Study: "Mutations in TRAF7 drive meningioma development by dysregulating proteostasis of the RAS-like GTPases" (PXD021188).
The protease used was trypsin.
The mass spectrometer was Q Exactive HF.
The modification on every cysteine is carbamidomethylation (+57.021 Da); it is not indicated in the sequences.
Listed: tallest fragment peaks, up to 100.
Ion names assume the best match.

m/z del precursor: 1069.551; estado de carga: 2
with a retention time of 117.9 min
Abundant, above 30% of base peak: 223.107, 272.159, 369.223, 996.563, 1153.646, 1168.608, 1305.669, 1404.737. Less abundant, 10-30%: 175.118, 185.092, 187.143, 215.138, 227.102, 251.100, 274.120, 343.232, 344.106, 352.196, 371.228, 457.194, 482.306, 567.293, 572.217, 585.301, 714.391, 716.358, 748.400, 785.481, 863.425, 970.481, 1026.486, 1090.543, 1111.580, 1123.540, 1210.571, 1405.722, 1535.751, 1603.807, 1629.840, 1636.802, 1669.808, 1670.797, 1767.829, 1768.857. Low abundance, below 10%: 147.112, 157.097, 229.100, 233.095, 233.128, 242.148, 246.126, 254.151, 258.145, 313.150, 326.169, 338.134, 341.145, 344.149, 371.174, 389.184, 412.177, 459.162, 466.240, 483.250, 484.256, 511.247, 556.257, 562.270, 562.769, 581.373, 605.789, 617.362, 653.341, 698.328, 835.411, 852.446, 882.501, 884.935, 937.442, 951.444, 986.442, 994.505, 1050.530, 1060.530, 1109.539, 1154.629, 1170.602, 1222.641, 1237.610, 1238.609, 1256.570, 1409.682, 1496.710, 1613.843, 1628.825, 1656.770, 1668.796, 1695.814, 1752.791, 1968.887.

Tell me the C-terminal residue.
Arginine (R).

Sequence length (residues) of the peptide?
The peptide has 20 residues.

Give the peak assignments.
175.118 (y(1) +R), 369.223 (y(3) +PP), 482.306 (y(4) +L), 581.373 (y(5) +V), 996.563 (y(9)), 1111.580 (y(10) +D), 1168.608 (y(11) +G), 1305.669 (y(12) +H), 653.341 (y(12) 2+), 1404.737 (y(13) +V), 215.138 (b(2) +TI), 272.159 (b(3) +G), 371.228 (b(4) +V), 970.481 (b(9)), 1256.570 (b(12) +GDN), 1656.770 (b(16)), 352.196 (y(3)-NH3), 254.151 (b(3)-H2O), 484.256 (b(5)-H2O), 585.301 (b(6)-H2O), 187.143 (a(2)), 343.232 (a(4)), 1060.530 (prec-H2O 2+), 157.097 (internal GV), 233.095 (internal MT), 389.184 (internal GVMT)

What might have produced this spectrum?
TIGVMTMVHGDNMGLVLPPR
Reliability: 0.99
Also possible: none close